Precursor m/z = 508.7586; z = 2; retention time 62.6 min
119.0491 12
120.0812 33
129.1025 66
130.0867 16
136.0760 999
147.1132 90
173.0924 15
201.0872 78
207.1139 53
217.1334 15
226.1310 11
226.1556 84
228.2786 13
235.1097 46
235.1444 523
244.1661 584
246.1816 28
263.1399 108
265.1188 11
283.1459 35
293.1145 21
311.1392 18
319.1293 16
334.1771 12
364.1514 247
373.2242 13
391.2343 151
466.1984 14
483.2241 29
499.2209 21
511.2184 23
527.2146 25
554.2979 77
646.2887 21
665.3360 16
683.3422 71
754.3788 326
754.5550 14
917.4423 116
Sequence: VYAEYFPK - confident, 99%
Mass error: +1.1 ppm; Explained intensity: 95%; Cleavages seen: 7 of 7; Protein match: Uncharacterized protein (101738412, A0A8R1WKD7); Location: 119-126; Organism: Bombyx mori; Precursor neutral mass: 1015.503 Da; Residues whose order the peaks leave open: none
Interpreted peaks:
120.0812: Imm-F
129.1025: y1-H2O
130.0867: y1-NH3
136.0760: Imm-Y
147.1132: y1
173.0924: AE-CO internal
201.0872: AE internal
207.1139: YA-CO internal
226.1556: y2-H2O
235.1097: YA internal
235.1444: a2
244.1661: y2
263.1399: b2
265.1188: EY-CO internal
283.1459: YF-CO internal
293.1145: EY internal
311.1392: YF internal
334.1771: b3
364.1514: YAE internal
373.2242: y3-H2O
391.2343: y3
511.2184: AEYF internal
527.2146: YAEY internal
554.2979: y4
665.3360: y5-H2O
683.3422: y5
754.3788: y6
917.4423: y7

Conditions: Sample origin: Bombyx mori. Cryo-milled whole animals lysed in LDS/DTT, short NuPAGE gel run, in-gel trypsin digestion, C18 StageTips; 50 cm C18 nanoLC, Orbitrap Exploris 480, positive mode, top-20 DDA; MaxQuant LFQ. Sample details: material: whole animal; time: pupa, day 3 post-pupation; stage: pupa. Protease used: trypsin. Fragmentation was carried out by HCD, with Orbitrap Exploris 480 as the instrument.